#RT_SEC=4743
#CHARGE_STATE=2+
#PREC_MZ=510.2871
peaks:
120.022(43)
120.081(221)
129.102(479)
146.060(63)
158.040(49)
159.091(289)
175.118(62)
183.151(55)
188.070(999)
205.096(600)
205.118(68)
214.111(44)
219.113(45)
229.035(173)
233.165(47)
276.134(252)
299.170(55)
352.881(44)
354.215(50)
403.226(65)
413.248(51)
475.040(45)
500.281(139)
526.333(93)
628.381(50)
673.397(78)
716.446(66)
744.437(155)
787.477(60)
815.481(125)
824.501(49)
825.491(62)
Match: KVGQLFAAW (confidence 70%); or KVGQIFAAW (confidence 25%)
Neutral mass: 1018.560 Da
Peaks accounted for (top candidate): 205.10 y1; 276.13 y2; 413.25 b4; 526.33 b5; 673.40 b6; 744.44 b7; 815.48 b8; 716.45 a7; 787.48 a8; 299.17 GQL internal; 120.08 imm(F); 159.09 imm(W)

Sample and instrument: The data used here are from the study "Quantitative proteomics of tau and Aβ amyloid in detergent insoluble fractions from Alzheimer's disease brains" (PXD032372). Derived from Homo sapiens. The sample: material: frontal cortex; clinical group: Alzheimer's disease. Peptides were produced with Lys-N as the protease. Fragmentation: HCD; instrument: Orbitrap Eclipse.